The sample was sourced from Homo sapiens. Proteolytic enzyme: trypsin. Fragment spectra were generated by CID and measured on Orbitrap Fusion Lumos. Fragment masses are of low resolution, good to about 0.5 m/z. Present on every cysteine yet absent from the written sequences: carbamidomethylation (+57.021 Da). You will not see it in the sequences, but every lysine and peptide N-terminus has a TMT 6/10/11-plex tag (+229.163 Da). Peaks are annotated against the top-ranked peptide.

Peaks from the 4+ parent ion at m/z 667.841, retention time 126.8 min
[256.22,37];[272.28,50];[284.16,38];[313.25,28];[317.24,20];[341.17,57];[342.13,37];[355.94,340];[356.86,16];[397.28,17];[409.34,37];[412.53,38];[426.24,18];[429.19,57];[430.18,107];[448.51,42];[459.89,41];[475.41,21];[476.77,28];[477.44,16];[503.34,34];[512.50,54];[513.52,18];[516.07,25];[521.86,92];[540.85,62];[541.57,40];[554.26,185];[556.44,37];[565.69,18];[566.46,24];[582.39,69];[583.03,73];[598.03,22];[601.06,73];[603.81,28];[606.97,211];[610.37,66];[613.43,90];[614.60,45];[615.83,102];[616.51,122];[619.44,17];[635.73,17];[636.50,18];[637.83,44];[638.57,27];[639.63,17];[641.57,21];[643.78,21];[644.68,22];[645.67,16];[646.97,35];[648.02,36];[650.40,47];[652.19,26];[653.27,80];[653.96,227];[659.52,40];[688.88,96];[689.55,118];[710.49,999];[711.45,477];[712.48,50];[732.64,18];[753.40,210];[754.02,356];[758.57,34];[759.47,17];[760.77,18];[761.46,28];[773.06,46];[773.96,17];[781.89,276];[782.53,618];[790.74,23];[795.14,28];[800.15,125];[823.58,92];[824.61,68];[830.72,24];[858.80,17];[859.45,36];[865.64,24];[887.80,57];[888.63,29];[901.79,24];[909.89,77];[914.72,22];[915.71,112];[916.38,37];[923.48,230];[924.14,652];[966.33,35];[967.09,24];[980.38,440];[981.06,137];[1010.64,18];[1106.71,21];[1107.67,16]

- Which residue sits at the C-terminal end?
  Arginine (R)

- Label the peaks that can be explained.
  272.28 y2 +PR | 409.34 y3 +H | 556.44 y4 +F | 613.43 y5 +G | 710.49 y6 +P | 355.94 y6++ | 823.58 y7 +L | 1106.71 y9 +PW | 646.97 y11++ +EG | 795.14 y14++ +PQA | 758.57 b5 | 688.88 b12++ | 753.40 b13++ +E | 781.89 b14++ +G | 923.48 b16++ +PW | 980.38 b17++ +L | 800.15 b21+++ | 614.60 y5 isotope | 711.45 y6 isotope | 759.47 b5 isotope | 1107.67 y9 isotope

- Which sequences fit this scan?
  AWAAEHGAGPQAEGPWLPGFHPR, near certain, 99%